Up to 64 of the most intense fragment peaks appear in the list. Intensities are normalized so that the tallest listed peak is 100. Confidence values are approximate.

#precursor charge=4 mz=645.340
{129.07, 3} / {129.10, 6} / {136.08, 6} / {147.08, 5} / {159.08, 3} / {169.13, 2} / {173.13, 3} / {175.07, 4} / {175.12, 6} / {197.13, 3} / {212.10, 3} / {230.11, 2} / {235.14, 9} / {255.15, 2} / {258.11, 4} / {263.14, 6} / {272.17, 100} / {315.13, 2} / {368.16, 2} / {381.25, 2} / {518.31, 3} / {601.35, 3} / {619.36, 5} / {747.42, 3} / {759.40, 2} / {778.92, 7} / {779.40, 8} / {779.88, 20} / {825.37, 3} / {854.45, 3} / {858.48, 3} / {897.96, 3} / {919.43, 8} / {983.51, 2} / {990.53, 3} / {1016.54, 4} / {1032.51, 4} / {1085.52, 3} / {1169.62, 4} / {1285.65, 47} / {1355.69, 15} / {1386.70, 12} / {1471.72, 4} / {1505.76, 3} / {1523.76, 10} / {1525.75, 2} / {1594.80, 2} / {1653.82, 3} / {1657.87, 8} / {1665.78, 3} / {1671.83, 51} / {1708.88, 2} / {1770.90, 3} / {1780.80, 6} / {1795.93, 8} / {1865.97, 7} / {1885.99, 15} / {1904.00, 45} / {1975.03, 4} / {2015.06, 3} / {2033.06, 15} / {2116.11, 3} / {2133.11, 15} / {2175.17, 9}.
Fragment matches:
175.12 y(1)
272.17 y(2)
778.92 y(14)++
1657.87 y(15)
897.96 y(16)++
1865.97 y(17)
2175.17 y(20)
175.07 b(2)
255.15 y(2)-NH3
1285.65 y(11)-H2O
258.11 b(3)-H2O
315.13 b(4)-H2O
147.08 a(2)
212.10 internal TGA-H2O
230.11 internal TGA
381.25 internal APVL
518.31 internal PVLAH
619.36 internal PVLAHT
136.08 immonium Y
Interpretation: SSTGAPVLAHTPGVIGAQEVYRDPR
Confidence: probable
Runners-up: -
Molecular formula: C112H180N34O36
Calculated mass: 2577.3299 Da
Measured neutral mass: 2577.331 Da

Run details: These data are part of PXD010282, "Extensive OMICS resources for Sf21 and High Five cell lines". The study covers Spodoptera frugiperda and Trichoplusia ni. Experimental condition: strain: High Five; material: cells; extract: tryptic peptides, high pH reversed-phase prefractionated; method: MaxQuant Andromeda peak list, HCD FTMS. Proteins were digested with trypsin. The peak lists were processed by MaxQuant, which moves fragments of known charge to their 1+ m/z.